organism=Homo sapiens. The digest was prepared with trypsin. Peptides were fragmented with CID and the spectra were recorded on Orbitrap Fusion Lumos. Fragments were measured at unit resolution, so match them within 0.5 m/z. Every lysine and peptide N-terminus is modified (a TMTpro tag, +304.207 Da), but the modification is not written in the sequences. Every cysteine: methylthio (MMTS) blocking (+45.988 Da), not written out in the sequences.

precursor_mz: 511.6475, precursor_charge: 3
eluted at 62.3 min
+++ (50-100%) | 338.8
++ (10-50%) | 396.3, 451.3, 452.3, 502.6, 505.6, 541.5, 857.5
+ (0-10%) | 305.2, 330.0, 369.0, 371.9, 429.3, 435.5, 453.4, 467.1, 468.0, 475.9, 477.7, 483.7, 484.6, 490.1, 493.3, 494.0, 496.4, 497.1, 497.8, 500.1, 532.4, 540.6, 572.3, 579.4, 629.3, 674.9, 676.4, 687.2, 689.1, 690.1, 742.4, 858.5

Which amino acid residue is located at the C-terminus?
Lysine [K].

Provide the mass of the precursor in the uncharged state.
M = (m/z − 1.00728) × 3 = 1531.921 Da.

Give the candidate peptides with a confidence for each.
GPLGIDPQK
Probability correct: 0.99
Close rivals: -

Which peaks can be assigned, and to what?
338.8 is y3^2+, 371.9 is b5^2+, 396.3 is y4^2+, 429.3 is b6^2+, 451.3 is y1, 505.6 is p-H2O^3+, 572.3 is b3, 579.4 is y2, 629.3 is b4, 676.4 is y3, 742.4 is b5, 857.5 is b6, 858.5 is b6 iso1